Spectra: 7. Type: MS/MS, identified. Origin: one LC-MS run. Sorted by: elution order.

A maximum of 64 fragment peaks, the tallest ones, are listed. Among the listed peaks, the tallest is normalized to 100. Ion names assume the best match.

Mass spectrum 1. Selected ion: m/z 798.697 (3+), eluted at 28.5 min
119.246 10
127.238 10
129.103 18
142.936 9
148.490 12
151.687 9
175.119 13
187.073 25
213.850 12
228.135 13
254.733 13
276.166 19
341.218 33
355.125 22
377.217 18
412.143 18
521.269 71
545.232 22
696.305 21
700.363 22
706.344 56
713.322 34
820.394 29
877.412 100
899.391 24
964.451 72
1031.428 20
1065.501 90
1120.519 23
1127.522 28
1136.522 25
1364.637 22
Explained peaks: 175.12 y1, 276.17 y2, 377.22 y3, 521.27 y5, 706.34 y7, 820.39 y8, 877.41 y9, 964.45 y10, 1065.50 y11, 1136.52 y12, 713.32 b7, 899.39 b9, 355.13 b3-NH3, 412.14 b4-NH3, 696.31 b7-NH3, 187.07 internal-EG, 228.14 internal-IN
Shortlist: {"QNEGQGVGEINMATSGNGQGSTTR picked at isotope +1": 0.90}
Bonds covered: 12 of 23; Species: Homo sapiens; Precursor neutral mass: 2393.069 Da (M+1 peak)

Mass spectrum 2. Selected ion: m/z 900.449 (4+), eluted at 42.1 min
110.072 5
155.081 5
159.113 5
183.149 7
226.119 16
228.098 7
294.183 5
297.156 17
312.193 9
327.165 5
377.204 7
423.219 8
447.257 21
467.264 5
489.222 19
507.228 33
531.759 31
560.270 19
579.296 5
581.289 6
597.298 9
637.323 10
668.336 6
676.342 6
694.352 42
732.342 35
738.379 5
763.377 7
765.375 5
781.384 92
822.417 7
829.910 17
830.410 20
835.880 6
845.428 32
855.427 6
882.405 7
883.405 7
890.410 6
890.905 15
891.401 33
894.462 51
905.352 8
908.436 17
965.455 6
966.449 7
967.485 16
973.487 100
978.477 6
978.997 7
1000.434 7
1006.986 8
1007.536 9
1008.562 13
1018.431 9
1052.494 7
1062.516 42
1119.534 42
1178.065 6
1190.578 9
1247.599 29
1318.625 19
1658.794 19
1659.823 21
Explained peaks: 377.20 y3, 581.29 y5, 908.44 y8, 965.46 y9, 1062.52 y10, 531.76 y10^2+, 1119.53 y11, 560.27 y11^2+, 1190.58 y12, 1247.60 y13, 1318.63 y14, 781.38 y17^2+, 1658.79 y18, 829.91 y18^2+, 507.23 b6, 732.34 b9, 845.43 b10, 423.22 b10^2+, 973.49 b11, 822.42 b19^2+, 890.41 y8-H2O, 891.40 y8-NH3, 489.22 b6-H2O, 155.08 internal-GP, 226.12 internal-QP, 294.18 internal-PLT-H2O, 297.16 internal-PAQ, 312.19 internal-PLT, 467.26 internal-PGALQ, 110.07 imm. H, 830.41 y18^2+ iso1
Shortlist: {"HGGPSAPGALQPLTSGSAGPAQPGSVAGAGPGPTEGFTEK picked at isotope +1": 0.85}
Bonds covered: 16 of 39; Species: Homo sapiens; Precursor neutral mass: 3597.767 Da (M+1 peak)

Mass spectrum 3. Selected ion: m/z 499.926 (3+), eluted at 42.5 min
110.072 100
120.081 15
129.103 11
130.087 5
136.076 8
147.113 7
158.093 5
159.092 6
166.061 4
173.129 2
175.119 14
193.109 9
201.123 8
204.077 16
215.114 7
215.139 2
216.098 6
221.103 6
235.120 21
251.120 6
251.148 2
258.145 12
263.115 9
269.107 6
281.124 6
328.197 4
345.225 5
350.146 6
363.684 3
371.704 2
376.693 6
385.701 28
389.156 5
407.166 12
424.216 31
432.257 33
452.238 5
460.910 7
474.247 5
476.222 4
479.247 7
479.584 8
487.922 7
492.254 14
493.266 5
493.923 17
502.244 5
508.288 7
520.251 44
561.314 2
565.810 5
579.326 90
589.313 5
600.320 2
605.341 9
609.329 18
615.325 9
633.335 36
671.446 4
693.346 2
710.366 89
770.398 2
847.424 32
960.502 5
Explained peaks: 175.12 y1, 345.23 y3, 432.26 y4, 579.33 y5, 710.37 y6, 847.42 y7, 424.22 y7^2+, 960.50 y8, 565.81 y10^2+, 609.33 y11^2+, 452.24 y12^3+, 281.12 b2, 158.09 y1-NH3, 215.11 y2-NH3, 328.20 y3-NH3, 561.31 y5-H2O, 693.35 y6-NH3, 600.32 y11-H2O^2+, 263.12 b2-H2O, 350.15 b3-H2O, 407.17 b4-H2O, 520.25 b5-H2O, 633.34 b6-H2O, 770.40 b7-H2O, 385.70 b7-H2O^2+, 493.92 prec-H2O^3+, 173.13 internal-SI-CO, 201.12 internal-SI, 251.15 internal-IH, 258.15 internal-SGL, 269.11 internal-HM, 110.07 imm. H, 120.08 imm. F
Shortlist: {"[Acetyl]-THSGLIHMFSIGR": 0.99}
Bonds covered: 10 of 12; Species: Homo sapiens; Precursor neutral mass: 1496.756 Da

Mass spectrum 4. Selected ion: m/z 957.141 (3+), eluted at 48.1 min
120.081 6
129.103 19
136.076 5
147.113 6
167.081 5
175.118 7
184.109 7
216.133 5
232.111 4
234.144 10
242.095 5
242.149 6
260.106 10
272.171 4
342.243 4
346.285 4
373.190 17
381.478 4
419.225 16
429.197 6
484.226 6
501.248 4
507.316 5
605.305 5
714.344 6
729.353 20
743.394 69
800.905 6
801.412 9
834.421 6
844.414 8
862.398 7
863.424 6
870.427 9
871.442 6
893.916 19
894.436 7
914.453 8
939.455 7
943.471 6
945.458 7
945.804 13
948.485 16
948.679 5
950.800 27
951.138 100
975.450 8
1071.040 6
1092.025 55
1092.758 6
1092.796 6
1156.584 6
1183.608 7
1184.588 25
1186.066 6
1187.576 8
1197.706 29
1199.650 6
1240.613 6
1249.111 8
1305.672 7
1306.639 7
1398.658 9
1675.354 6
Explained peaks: 147.11 y1, 234.14 y2, 419.23 y4, 729.35 y6, 1398.66 y12, 893.92 y15^2+, 1092.03 y19^2+, 1184.59 y21^2+, 260.11 b2, 373.19 b3, 501.25 b4, 1183.61 b11, 129.10 y1-H2O, 216.13 y2-H2O, 242.10 b2-H2O, 484.23 b4-NH3, 232.11 a2, 950.80 prec-H2O^3+, 951.14 prec-NH3^3+, 242.15 internal-LQ, 120.08 imm. F, 136.08 imm. Y
Shortlist: {"QMLQGKPLADTMRPDTLQDYFGQSK picked at isotope +1": 0.90}
Bonds covered: 11 of 24; Species: Homo sapiens; Precursor neutral mass: 2868.401 Da (M+1 peak)

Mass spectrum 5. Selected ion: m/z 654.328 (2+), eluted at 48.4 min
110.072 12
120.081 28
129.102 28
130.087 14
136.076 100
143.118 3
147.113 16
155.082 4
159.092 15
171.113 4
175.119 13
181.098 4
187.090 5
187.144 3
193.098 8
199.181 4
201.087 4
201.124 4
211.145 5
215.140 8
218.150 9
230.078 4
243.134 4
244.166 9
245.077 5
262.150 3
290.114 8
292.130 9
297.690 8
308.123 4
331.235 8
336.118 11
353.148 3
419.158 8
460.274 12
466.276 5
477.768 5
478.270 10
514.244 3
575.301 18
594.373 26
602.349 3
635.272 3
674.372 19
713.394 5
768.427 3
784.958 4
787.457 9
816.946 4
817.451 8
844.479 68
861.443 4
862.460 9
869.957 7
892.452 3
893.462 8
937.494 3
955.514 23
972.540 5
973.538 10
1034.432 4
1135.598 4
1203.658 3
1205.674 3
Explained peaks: 147.11 y1, 218.15 y2, 331.24 y3, 460.27 y4, 575.30 y5, 674.37 y6, 787.46 y7, 844.48 y8, 972.54 y9, 1135.60 y10, 336.12 b3, 129.10 y1-H2O, 130.09 y1-NH3, 201.12 y2-NH3, 955.51 y9-NH3, 477.77 y9-H2O^2+, 308.12 a3, 143.12 internal-GL-CO, 171.11 internal-GL, 215.14 internal-EL-CO, 243.13 internal-EL, 245.08 internal-DE, 292.13 internal-YQ, 136.08 imm. Y
Shortlist: {"N[Deamidated]GYQGLVDELAK": 0.99}
Bonds covered: 10 of 11; Species: Homo sapiens; Precursor neutral mass: 1306.641 Da

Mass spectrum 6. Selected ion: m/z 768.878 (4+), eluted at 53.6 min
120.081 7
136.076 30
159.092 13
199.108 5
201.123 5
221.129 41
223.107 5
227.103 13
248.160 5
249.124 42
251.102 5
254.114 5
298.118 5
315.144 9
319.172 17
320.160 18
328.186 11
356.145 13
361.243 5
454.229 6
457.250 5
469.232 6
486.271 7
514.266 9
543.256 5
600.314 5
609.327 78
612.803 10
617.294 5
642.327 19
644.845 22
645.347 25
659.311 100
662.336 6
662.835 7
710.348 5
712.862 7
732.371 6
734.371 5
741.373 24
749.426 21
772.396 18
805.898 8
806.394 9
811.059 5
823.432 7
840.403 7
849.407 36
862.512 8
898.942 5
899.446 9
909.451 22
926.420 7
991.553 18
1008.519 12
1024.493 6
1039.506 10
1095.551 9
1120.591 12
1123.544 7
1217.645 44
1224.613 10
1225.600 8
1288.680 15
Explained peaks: 319.17 y3, 659.31 y6, 772.40 y7, 909.45 y8, 1008.52 y9, 1123.54 y10, 1224.61 y11, 612.80 y11^2+, 662.34 y12^2+, 712.86 y13^2+, 741.37 y14^2+, 805.90 y15^2+, 849.41 y16^2+, 898.94 y17^2+, 811.06 y23^3+, 328.19 b3, 514.27 b4, 642.33 b5, 732.37 y14-H2O^2+, 840.40 y16-H2O^2+, 1095.55 b10-H2O, 486.27 a4, 201.12 internal-SI, 223.11 internal-SY-CO, 251.10 internal-SY, 315.14 internal-WQ, 454.23 internal-IPQN[Deamidated], 543.26 internal-DLWQ, 136.08 imm. Y, 159.09 imm. W, 662.84 y12^2+ iso1, 806.39 y15^2+ iso1, 899.45 y17^2+ iso1
Shortlist: {"VDLWQPSSISYVSEGTVTDVHIPQN[Deamidated]GSR": 0.95, "VDLWQPSSISYVSEGTVTDVHIPQ[Deamidated]NGSR": 0.05}
Bonds covered: 16 of 27; Species: Homo sapiens; Precursor neutral mass: 3071.483 Da

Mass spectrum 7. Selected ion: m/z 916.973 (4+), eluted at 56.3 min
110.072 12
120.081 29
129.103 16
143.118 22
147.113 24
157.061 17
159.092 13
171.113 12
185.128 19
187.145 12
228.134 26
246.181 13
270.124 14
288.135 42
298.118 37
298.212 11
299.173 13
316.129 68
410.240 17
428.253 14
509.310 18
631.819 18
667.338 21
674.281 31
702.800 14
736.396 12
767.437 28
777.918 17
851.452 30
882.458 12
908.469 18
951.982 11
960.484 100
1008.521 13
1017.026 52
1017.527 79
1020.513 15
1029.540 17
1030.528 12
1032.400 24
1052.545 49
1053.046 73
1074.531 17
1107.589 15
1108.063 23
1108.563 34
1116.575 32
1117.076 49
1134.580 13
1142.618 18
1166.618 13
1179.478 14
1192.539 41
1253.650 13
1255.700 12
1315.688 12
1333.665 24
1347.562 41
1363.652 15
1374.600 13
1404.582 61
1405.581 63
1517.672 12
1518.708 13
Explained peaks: 147.11 y1, 246.18 y2, 767.44 y6, 882.46 y7, 1029.54 y8, 1142.62 y9, 1255.70 y10, 777.92 y13^2+, 851.45 y14^2+, 960.48 y16^2+, 1017.03 y17^2+, 1052.55 y18^2+, 1116.58 y19^2+, 171.11 b2, 228.13 b3, 428.25 b5, 1020.51 b10, 1333.67 b13, 129.10 y1-H2O, 908.47 y15-NH3^2+, 951.98 y16-NH3^2+, 1008.52 y17-NH3^2+, 1108.06 y19-NH3^2+, 410.24 b5-H2O, 143.12 a2, 299.17 internal-AVQ, 110.07 imm. H, 120.08 imm. F, 1017.53 y17^2+ iso1, 1053.05 y18^2+ iso1, 1108.56 y19-NH3^2+ iso1, 1117.08 y19^2+ iso1
Shortlist: {"GIGTVTFEQSIEAVQAISMFNGQLLFDRPMHVK picked at isotope +1": 0.85}
Bonds covered: 18 of 32; Species: Homo sapiens; Precursor neutral mass: 3663.863 Da (M+1 peak)

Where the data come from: Sample species: Homo sapiens. Peptides were produced with trypsin as the protease. For these spectra the fragmentation method was HCD.